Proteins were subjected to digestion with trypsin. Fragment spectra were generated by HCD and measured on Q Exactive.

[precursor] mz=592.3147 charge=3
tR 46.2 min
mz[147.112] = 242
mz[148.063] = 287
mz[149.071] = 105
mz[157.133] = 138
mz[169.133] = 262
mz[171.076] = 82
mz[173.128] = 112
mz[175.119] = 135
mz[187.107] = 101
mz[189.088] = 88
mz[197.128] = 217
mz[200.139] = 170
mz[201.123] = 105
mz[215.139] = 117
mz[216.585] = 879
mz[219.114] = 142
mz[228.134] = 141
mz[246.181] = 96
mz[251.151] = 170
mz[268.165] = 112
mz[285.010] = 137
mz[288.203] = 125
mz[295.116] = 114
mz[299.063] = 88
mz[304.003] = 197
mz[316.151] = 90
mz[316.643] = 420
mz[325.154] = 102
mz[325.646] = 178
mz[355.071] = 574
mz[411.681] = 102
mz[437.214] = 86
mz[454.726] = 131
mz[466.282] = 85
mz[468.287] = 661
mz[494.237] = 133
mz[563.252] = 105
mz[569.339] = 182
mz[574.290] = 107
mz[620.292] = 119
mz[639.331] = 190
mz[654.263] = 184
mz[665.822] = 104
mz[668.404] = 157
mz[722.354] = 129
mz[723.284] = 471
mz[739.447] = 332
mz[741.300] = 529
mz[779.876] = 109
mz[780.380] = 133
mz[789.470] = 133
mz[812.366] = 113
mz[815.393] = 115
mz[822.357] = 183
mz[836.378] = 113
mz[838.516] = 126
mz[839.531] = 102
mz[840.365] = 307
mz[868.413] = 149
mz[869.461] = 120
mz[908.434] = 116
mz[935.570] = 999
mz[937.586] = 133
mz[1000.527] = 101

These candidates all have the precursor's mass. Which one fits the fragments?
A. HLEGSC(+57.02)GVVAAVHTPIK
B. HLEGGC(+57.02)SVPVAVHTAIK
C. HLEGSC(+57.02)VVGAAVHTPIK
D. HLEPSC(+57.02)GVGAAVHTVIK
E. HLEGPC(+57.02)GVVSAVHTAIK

B
b and y ions that find a matching peak: 8 for A, 14 for B, 4 for C, 3 for D and 7 for E.

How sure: 99%
Fragment matches:
ion	m/z
y1	147.112
b4(2+)	219.114
b2	251.151
int(PVA)	268.165
b8-H2O(2+)	411.681
b4	437.214
y9(2+)	468.287
b5	494.237
y5	569.339
b6	654.263
y6	668.404
b7-H2O	723.284
y7	739.447
b7	741.300
b8-H2O	822.357
y8	838.516
b8	840.365
y9	935.570